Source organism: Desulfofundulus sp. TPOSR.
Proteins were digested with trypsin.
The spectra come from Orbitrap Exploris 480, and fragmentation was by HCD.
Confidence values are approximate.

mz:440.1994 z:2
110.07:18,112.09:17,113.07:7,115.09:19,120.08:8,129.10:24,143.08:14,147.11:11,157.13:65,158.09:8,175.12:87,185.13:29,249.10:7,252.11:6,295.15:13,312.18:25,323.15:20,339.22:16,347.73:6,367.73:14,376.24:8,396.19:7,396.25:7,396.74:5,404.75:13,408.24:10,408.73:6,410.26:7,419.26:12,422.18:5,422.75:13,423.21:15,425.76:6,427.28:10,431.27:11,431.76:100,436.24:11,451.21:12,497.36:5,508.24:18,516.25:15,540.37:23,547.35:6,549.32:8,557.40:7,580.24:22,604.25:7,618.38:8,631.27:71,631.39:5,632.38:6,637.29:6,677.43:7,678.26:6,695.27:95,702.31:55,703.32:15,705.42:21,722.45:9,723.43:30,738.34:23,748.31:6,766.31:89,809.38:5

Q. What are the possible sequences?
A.
- LADEM[Oxidation]ER [0.99]

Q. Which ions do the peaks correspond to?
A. 695.27 [y5] | 766.31 [y6] | 175.12 [y1] | 631.27 [y5-64] | 157.13 [a2] | 702.31 [y6-64] | 185.13 [b2] | 580.24 [y4] | 112.09 [imm(R-17)] | 158.09 [y1-17]

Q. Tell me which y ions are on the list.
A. y1, y4, y5 and y6.